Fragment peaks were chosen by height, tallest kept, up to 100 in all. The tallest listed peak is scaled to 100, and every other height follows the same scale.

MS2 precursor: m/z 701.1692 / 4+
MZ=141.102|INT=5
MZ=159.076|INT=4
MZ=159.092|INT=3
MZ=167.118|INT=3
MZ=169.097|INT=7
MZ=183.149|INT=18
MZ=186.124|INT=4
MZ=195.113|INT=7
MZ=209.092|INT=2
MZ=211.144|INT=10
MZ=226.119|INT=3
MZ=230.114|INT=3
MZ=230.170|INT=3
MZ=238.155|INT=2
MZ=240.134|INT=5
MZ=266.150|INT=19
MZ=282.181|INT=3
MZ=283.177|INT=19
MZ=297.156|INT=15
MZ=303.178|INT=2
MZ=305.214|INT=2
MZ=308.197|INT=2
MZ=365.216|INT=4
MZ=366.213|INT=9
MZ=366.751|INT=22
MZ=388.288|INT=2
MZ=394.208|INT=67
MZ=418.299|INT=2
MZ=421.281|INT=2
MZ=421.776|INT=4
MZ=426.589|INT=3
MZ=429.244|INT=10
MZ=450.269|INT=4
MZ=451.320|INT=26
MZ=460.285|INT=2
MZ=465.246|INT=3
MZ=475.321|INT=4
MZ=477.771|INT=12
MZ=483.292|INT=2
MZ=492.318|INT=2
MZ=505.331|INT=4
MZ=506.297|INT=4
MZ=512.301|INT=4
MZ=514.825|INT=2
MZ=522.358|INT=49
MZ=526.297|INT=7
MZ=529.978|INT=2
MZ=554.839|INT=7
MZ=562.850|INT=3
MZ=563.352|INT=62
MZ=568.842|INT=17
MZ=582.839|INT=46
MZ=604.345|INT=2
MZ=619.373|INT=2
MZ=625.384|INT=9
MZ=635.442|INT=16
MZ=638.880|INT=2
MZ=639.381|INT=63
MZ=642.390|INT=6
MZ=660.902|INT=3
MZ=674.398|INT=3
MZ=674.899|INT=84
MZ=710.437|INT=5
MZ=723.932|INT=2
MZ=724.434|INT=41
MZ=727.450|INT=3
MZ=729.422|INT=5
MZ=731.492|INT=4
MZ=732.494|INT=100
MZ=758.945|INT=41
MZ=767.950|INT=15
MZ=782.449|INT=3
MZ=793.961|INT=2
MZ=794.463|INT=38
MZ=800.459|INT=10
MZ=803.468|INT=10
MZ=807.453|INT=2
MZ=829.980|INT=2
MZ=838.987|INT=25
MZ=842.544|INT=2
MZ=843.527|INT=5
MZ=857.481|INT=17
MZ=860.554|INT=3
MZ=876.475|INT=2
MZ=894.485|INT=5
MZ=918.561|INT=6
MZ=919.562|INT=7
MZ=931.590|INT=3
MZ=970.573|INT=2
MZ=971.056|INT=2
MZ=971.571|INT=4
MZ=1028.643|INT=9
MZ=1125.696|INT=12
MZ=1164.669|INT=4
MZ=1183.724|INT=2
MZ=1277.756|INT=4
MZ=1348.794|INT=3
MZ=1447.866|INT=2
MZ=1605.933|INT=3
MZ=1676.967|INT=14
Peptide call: [TMTpro]-SLHSAGPPLLAVSAAPPAQPLAK[TMTpro]
Probability correct: 99%
Mods: a TMTpro tag on the N-terminus and a TMTpro tag on K23
Molecular formula: C116[13C]14H215N29[15N]4O34
Monoisotopic mass: 2800.6460 Da
Error: +0.6 ppm
Intensity explained: 85%
Bond coverage: 21 of 22
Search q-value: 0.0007
From protein: Bromodomain-containing protein 2 (Brd2, Q7JJ13)
Organism: Mus musculus
Measured neutral mass: 2800.648 Da
Order not shown by the fragments: S1-L2
Assignments: 141.102 int(AP-CO); 159.076 int(SA); 167.118 int(PP-CO); 169.097 int(AP); 183.149 int(PL-CO); 195.113 int(PP); 211.144 int(PL); 226.119 int(QP); 230.114 int(SAA); 240.134 int(AAP); 266.150 int(APP); 282.181 int(PLA); 297.156 int(PAQ); 305.214 intact tag; 308.197 int(PPL); 365.216 b4++; 366.751 y4++; 394.208 int(PPAQ); 421.281 int(PPLL); 429.244 b6++; 451.320 y1+; 477.771 b7++; 492.318 int(PPLLA); 505.331 b2+; 514.825 y7++; 522.358 y2+; 526.297 b8++; 554.839 y8-NH3++; 563.352 y8++; 582.839 b9++; 604.345 int(PPAQPL); 635.442 y3+; 639.381 b10++; 642.390 b3+; 674.899 b11++; 724.434 b12++; 729.422 b4+; 732.494 y4+; 758.945 b13-H2O++; 767.950 b13++; 782.449 b5-H2O+; 794.463 b14-H2O++; 800.459 b5+; 803.468 b14++; 829.980 b15-H2O++; 838.987 b15++; 843.527 y5-NH3+; 857.481 b6+; 860.554 y5+; 931.590 y6+; 1028.643 y7+; 1125.696 y8+; 1164.669 b9+; 1277.756 b10+; 1348.794 b11+; 1447.866 b12+; 1605.933 b14+; 1676.967 b15+

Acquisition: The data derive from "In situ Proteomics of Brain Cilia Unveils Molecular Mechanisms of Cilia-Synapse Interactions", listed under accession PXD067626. In terms of species, the sample is from Mus musculus. The proteins had been digested by trypsin. The technique used to fragment the peptides was HCD.